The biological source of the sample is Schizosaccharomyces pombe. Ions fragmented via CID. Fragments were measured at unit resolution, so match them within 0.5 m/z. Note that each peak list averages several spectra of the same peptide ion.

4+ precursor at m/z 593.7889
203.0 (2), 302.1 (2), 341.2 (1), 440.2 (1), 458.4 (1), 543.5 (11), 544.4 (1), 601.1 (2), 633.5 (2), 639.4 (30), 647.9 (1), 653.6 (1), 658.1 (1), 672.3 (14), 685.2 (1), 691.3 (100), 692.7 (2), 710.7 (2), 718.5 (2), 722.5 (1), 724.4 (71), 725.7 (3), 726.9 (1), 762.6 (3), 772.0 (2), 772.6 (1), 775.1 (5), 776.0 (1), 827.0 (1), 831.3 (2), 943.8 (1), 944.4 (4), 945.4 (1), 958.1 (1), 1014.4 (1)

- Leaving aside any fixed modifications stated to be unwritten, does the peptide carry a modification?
  None to report.

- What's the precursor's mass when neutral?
  Multiplying (m/z − 1.00728) by 4 gives a neutral mass of 2371.126 Da.

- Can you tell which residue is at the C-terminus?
  R, that is, arginine.

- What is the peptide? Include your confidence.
  #1 SDVGVDGSLVEHYPHFVDMLR [99%]

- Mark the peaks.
  - y18 3+, 691.3
- y19 3+, 724.4
- y16 3+, 639.4
- y17 3+, 672.3
- y12 2+, 772.0
- y15 3+, 601.1
- b2, 203.0